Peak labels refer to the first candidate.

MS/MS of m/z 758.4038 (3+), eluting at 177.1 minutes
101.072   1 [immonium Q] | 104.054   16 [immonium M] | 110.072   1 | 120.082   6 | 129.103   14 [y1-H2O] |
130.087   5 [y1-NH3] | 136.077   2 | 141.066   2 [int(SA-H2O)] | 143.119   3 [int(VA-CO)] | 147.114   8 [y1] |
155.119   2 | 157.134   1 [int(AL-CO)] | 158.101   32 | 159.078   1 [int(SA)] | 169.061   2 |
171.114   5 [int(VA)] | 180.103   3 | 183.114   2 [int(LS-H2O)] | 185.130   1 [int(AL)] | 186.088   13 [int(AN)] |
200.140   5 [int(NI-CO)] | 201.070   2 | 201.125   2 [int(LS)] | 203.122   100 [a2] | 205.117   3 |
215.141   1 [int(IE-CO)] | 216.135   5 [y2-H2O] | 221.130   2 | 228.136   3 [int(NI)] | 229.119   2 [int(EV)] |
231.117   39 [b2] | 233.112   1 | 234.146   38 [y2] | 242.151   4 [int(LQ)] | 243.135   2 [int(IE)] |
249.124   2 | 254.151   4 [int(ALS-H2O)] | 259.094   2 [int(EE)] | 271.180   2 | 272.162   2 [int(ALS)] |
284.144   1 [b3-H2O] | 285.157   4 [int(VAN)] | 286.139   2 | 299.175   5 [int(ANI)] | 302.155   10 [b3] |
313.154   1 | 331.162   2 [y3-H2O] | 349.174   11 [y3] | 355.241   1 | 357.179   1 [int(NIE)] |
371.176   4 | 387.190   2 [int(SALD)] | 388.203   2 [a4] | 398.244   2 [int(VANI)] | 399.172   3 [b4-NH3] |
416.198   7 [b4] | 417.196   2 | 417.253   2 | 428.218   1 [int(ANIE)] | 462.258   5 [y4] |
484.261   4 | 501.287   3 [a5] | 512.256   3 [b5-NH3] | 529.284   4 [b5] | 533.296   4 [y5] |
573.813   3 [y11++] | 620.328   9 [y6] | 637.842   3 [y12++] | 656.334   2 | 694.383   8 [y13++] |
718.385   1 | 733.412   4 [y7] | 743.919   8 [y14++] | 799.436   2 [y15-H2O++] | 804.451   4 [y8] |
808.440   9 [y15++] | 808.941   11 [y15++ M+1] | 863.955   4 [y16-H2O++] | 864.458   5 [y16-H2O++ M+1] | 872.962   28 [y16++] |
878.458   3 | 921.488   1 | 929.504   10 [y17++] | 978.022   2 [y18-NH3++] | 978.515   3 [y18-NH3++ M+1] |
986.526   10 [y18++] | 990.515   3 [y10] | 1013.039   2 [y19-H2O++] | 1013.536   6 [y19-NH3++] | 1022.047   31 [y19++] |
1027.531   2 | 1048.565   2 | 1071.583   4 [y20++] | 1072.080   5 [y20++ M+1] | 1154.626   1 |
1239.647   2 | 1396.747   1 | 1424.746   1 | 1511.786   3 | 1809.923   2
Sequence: MVANIEEVLQRGEALSALDSK, probability 99%
Modifications: none
Calculated mass: 2272.1733 Da
Share of listed intensity explained: 84%
Source protein: Vesicle-trafficking protein SEC22b (SEC22B, O75396)
Taxon: Homo sapiens
Observed mass: 2272.190 Da
Stretches of unproven order: G12-E13

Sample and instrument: The sample material stems from Homo sapiens. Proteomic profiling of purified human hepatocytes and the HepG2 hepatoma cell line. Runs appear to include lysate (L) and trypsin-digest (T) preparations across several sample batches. Conditions of this sample: method: Q Exactive, LC-MS/MS. Which fragmentation method? HCD.